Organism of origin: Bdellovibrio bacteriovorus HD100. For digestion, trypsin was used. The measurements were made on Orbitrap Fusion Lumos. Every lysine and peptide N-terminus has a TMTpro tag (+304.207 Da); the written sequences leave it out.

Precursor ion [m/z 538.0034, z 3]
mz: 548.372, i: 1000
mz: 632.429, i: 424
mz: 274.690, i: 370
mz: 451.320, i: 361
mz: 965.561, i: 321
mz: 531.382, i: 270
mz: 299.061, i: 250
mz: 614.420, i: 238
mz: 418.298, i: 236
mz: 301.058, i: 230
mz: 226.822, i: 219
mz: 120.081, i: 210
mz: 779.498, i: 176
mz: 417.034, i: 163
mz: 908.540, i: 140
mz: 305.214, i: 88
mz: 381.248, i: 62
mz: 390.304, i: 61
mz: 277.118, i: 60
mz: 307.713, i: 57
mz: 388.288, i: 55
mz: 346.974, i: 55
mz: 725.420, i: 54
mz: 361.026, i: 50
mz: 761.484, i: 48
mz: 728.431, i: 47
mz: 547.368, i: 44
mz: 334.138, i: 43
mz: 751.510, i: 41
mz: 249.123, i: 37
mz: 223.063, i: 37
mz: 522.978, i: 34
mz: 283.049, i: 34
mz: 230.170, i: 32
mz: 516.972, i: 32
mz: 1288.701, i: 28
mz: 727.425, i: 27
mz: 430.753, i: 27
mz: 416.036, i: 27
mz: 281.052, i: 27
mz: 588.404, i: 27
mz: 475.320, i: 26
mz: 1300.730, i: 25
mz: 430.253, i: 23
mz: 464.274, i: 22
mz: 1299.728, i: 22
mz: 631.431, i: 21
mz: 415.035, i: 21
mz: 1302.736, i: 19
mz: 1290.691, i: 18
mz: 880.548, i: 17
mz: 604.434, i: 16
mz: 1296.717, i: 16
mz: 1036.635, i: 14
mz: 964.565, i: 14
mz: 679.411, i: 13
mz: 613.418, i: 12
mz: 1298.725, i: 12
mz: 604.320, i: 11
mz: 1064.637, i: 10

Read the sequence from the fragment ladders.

The 3+ precursor at m/z 538.0034 corresponds to a neutral mass of 1610.988 Da.

Here is the b series, read from the N-terminus and starting from a proton (1.007):
b1 418.298: +417.291 = L/I with the terminal +304.21
b2 531.382: +113.084 = L/I
b3 632.429: +101.047 = T
b4 779.498: +147.069 = F
b5 908.540: +129.042 = E
b6 965.561: +57.021 = G
b7 1064.637: +99.076 = V
Spacing between the final b ion and MH+ minus water: 529.35 = a gap that fits K(+304.21) + P (order open)

Sequence with mass gaps: LLTFEGV<gap 529.35>. Mass does not tell L from I, so L stands for either.

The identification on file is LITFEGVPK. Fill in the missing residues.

529.35 Da is PK[TMTpro], whose residues add up to 529.355.
Calculated mass 1610.989 Da; observed 1610.988 Da.

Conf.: very high
Fragment annotation: immonium F at 120.081 | int(TF) at 249.123 | y2²⁺ at 274.690 | int(FE) at 277.118 | cleaved tag at 305.214 | int(FEG) at 334.138 | a1 at 390.304 | b1 at 418.298 | y1 at 451.320 | b2 at 531.382 | y2 at 548.372 | a3 at 604.434 | b3-H2O at 614.420 | b3 at 632.429 | b4-H2O at 761.484 | b4 at 779.498 | a5 at 880.548 | b5 at 908.540 | b6 at 965.561 | a7 at 1036.635 | b7 at 1064.637